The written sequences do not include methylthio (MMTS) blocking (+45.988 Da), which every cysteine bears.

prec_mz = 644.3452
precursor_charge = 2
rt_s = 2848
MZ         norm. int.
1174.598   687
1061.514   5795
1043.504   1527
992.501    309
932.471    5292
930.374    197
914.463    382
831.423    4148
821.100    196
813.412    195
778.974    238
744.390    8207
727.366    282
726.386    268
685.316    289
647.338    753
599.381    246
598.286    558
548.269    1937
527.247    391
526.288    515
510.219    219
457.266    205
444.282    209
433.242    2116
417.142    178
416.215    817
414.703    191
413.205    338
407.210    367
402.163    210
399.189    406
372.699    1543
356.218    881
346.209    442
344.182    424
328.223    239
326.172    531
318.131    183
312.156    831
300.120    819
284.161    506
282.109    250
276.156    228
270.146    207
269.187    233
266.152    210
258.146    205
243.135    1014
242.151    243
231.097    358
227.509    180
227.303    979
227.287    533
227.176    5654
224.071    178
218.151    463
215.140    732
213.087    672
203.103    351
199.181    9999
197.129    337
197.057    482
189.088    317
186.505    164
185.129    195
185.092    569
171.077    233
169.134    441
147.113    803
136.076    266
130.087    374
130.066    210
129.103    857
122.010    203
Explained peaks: 147.113 -> y1 +K; 218.151 -> y2 +A; 346.209 -> y3 +Q; 433.242 -> y4 +S; 548.269 -> y5 +D; 647.338 -> y6 +V; 744.390 -> y7 +P; 372.699 -> y7(2+); 831.423 -> y8 +S; 416.215 -> y8(2+); 932.471 -> y9 +T; 1061.514 -> y10 +E; 1174.598 -> y11 +L; 227.176 -> b2 +LL; 356.218 -> b3 +E; 457.266 -> b4 +T; 129.103 -> y1-H2O; 130.087 -> y1-NH3; 726.386 -> y7-H2O; 727.366 -> y7-NH3; 813.412 -> y8-H2O; 407.210 -> y8-H2O(2+); 914.463 -> y9-H2O; 1043.504 -> y10-H2O; 526.288 -> b5-H2O; 199.181 -> a2; 328.223 -> a3; 169.134 -> PV-CO internal; 171.077 -> TS-H2O internal; 185.092 -> SP internal; 189.088 -> TS internal; 197.129 -> PV internal; 203.103 -> ET-CO internal; 213.087 -> ET-H2O internal; 215.140 -> LE-CO internal; 231.097 -> ET internal; 243.135 -> LE internal; 266.152 -> SPV-H2O internal; 284.161 -> SPV internal; 300.120 -> ETS-H2O internal; 312.156 -> PVD internal; 318.131 -> ETS internal; 326.172 -> LET-H2O internal; 344.182 -> LET internal; 399.189 -> SPVD internal; 402.163 -> DSQA internal; 527.247 -> PVDSQ internal; 598.286 -> PVDSQA internal
Best candidate: LLETSPVDSQAK, 0.99
Formula: C55H94N14O21
Monoisotopic mass: 1286.6718 Da
Mass error: +3.1 ppm
Backbone bonds with an ion: 11 of 11
Precursor neutral mass: 1286.676 Da

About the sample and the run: Organism: Arabidopsis thaliana. Sample conditions: strain: Col-0; material: seedlings, 7-day-old; extract: streptavidin pull-down of biotinylated proteins, on-bead trypsin digest. Protease: trypsin. Mass spectrometer: Orbitrap Exploris 480. Fragmentation method: HCD.